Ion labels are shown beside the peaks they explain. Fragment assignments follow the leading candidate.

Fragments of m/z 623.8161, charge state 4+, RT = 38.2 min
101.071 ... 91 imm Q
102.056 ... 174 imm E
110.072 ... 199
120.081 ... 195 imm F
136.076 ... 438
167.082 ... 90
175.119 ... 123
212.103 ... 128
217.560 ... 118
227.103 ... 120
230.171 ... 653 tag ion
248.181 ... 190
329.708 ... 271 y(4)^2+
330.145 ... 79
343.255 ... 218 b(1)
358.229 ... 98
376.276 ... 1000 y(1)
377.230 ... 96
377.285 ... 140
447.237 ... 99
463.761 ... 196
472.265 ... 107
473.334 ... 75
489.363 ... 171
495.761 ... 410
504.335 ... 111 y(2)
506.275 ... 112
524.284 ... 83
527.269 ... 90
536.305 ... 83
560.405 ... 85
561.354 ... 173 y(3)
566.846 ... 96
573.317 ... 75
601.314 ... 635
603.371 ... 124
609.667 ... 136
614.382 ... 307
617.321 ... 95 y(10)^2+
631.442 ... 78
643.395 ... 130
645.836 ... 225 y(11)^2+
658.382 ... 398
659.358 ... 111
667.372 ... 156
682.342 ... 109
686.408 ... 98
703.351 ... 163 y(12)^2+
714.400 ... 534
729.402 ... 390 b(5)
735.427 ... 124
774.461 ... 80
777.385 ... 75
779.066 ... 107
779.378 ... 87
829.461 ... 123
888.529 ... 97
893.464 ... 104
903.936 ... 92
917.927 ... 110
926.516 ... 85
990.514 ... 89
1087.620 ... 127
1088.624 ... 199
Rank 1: (+229.16)-LAEDAPNFDGPAAEGQPGQK(+229.16) plus a sodium ion in place of a proton (+21.982 Da), site not determined - tentative
Neutral mass: 2491.235 Da

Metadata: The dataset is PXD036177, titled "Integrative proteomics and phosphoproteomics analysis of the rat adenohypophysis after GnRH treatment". organism=Rattus norvegicus. Conditions of this sample: material: adenohypophysis; multiplexed conditions: negative control and GnRH (gonadorelin) treated. Digest: trypsin. Fragmentation was carried out by HCD, with Q Exactive HF as the instrument.